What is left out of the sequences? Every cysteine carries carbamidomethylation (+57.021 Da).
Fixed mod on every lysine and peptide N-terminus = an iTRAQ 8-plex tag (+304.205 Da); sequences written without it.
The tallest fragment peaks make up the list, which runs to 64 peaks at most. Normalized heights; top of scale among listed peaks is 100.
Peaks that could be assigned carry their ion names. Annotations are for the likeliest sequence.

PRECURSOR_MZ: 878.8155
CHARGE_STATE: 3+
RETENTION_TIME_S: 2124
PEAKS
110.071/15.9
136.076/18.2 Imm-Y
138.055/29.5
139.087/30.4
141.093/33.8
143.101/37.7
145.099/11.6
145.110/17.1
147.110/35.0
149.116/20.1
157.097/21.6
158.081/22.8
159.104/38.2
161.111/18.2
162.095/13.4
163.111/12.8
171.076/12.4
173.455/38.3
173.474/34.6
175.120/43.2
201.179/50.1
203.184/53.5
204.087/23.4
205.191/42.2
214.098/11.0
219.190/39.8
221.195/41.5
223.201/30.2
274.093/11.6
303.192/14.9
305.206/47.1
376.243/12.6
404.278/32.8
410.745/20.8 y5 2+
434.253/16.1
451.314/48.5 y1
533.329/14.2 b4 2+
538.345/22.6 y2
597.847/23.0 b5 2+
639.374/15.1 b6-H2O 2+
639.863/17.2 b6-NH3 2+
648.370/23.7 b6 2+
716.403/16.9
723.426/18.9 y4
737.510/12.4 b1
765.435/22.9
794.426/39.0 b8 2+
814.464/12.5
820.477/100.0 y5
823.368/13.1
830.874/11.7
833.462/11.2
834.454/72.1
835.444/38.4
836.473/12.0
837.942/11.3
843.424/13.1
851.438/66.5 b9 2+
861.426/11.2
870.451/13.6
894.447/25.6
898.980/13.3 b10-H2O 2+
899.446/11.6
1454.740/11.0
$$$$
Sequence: KQAEETYENIPGQSK, probability 99%
Chemical formula: C94[13C]21H188N29[15N]3O37 | Theoretical neutral mass: 2633.4429 Da | Backbone bonds with an ion: 10 of 14 | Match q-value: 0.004 | Order not fixed by the main ion series: Q2-E4, Y7-E8, G12-Q13

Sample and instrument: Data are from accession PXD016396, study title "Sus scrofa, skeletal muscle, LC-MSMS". The sample originates from Sus scrofa domesticus. The sample: run type: fraction series; strain: Duroc x Landrace x Large White crossbred; material: longissimus dorsi skeletal muscle; multiplexed diets: control (1.31% lysine), lysine deficiency (0.83% lysine), lysine rescue, pooled reference; fraction: 8. The digest was prepared with trypsin. Mass spectrometer: Orbitrap Fusion. Fragmentation method: HCD.